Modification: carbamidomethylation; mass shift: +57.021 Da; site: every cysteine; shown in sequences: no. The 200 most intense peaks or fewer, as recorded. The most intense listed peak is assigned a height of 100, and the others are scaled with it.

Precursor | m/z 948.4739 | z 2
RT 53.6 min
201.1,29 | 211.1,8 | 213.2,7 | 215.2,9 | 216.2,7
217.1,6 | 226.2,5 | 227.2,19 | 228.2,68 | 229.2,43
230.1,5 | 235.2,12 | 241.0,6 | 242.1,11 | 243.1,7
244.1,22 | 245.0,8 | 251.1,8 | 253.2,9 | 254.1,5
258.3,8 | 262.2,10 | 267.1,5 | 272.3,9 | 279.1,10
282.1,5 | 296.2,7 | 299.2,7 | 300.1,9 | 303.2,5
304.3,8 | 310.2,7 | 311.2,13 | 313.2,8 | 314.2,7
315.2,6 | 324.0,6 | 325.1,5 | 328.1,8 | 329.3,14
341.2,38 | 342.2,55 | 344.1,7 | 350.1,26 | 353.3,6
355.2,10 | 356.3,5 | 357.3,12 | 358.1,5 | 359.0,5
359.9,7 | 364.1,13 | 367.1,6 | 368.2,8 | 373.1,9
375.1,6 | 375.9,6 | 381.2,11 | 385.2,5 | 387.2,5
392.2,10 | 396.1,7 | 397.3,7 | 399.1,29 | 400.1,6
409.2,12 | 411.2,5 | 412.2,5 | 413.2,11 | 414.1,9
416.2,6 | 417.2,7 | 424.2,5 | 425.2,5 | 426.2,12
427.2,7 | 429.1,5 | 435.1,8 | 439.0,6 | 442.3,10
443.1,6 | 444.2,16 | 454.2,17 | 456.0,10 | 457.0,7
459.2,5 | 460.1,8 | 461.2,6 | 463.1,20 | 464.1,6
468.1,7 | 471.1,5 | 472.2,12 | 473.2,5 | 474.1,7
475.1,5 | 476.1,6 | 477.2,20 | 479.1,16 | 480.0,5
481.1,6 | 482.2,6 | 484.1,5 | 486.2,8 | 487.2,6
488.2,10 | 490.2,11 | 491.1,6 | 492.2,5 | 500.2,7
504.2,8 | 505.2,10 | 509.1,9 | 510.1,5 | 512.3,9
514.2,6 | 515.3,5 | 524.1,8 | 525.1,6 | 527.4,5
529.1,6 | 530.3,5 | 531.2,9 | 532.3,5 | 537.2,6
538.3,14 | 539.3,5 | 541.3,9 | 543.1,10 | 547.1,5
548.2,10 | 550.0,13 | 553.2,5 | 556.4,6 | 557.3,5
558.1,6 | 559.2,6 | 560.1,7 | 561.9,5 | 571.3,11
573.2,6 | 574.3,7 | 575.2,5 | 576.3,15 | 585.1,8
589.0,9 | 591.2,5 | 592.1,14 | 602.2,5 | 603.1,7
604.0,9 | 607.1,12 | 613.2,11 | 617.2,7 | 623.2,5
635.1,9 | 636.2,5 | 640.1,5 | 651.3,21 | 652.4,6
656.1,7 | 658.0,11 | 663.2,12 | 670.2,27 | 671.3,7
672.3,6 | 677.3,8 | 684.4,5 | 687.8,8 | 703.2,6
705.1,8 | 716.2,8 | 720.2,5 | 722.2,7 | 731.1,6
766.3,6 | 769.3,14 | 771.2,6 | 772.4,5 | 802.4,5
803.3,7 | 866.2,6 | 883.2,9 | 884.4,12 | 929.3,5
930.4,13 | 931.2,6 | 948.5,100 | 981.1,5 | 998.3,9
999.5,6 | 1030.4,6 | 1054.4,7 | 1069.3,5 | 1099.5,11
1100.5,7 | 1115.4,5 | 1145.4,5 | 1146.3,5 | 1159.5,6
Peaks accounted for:
y2: 310.2
y5: 538.3
y6: 651.3
y7: 766.3
b2: 228.2
b3: 341.2
y3-NH3: 350.1
b2-NH3: 211.1
a3: 313.2
a5: 541.3
y5 isotope: 539.3
y6 isotope: 652.4
Top hit: INLLDPDSVYDLGNGYK (confidence 90%)
PTMs: none | Monoisotopic mass: 1894.9313 Da | Precursor mass error: +1.0 ppm | Explained intensity: 11% | Backbone bonds with an ion: 6 of 16 | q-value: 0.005 | Species: Bacillus subtilis | Order not shown by the fragments: I1-N2, L4-Y10, G13-G15, Y16-K17

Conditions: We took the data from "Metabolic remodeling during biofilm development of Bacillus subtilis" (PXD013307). Species of origin: Bacillus subtilis subsp. subtilis NCIB 3610 = ATCC 6051 = DSM 10. Sample details: strain: NCIB 3610; material: pellicle biofilm cells; time: 28 h. The proteins had been digested by trypsin. Fragmentation = HCD. The fragment scans are low resolution (about ±0.5 m/z).